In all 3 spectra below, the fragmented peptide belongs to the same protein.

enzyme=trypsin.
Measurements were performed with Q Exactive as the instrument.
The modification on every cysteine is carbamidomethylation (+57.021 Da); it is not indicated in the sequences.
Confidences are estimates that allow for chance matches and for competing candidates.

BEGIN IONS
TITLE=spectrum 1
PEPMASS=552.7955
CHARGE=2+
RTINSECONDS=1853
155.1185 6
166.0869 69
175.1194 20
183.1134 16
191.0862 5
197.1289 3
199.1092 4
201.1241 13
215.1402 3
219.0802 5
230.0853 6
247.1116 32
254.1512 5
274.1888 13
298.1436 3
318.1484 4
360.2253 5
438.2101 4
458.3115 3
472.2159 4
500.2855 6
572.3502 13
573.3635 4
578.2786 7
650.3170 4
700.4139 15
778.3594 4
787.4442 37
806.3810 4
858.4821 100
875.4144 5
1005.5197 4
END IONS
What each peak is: y1 (175.12), y2 (274.19), y4 (458.31), y5 (572.35), y6 (700.41), y7 (787.44), y8 (858.48), y9 (1005.52), b2 (247.11), b3 (318.15), b2-CH4SO (183.11), b3-CH4SO (254.15), M(ox)A-CO internal (191.09), M(ox)A internal (219.08)
Proposed peptides:
1. VM(ox)ASQNAIVR 99%

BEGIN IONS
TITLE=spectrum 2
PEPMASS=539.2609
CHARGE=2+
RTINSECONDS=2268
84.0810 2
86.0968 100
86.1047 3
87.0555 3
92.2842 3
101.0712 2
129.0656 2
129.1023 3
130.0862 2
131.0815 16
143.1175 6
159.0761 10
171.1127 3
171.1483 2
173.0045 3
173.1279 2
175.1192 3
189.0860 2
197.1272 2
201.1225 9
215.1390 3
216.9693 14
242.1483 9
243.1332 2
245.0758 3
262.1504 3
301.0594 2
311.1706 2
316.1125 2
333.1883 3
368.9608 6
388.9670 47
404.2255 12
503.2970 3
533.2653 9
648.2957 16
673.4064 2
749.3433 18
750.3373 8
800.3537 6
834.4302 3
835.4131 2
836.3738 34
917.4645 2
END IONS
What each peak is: y1 (175.12), y2 (262.15), y3 (333.19), y4 (404.23), y5 (533.27), y6 (648.30), y7 (749.34), y8 (836.37), b2 (129.07), b3 (242.15), b4-H2O (311.17), a2 (101.07), AS-CO internal (131.08), GL-CO internal (143.12), AS internal (159.08), GL internal (171.11), LS-CO internal (173.13), ST internal (189.09), LS internal (201.12), DE internal (245.08), DEA internal (316.11), immonium L/I (86.10)
Proposed peptides:
1. AGLSTDEAASR 99%

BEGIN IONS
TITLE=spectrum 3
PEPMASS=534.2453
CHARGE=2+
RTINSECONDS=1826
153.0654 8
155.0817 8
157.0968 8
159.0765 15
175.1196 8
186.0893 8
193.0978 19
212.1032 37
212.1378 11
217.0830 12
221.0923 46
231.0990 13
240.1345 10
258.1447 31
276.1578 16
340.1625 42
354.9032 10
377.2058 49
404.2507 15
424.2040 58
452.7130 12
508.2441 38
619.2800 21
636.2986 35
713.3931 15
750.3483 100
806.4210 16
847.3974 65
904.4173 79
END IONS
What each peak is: y2 (276.16), y3 (377.21), y4 (508.24), y5 (636.30), y6 (750.35), y7 (847.40), y7++ (424.20), y8 (904.42), y8++ (452.71), b2 (221.09), y2-H2O (258.14), y5-NH3 (619.28), a2 (193.10), GP internal (155.08), PN internal (212.10), TE internal (231.10), PNQ internal (340.16)
Proposed peptides:
1. YGPNQMTEK 99%

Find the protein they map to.
P-type sodium-transporting ATPase4 (THAPSDRAFT_34487, B8C1L0, Thalassiosira pseudonana).

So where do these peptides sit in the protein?
AGLSTDEAASR (28-38), YGPNQMTEK (42-50), VMASQNAIVR (323-332).

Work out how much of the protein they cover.
3% coverage, from 30 of 941 residues.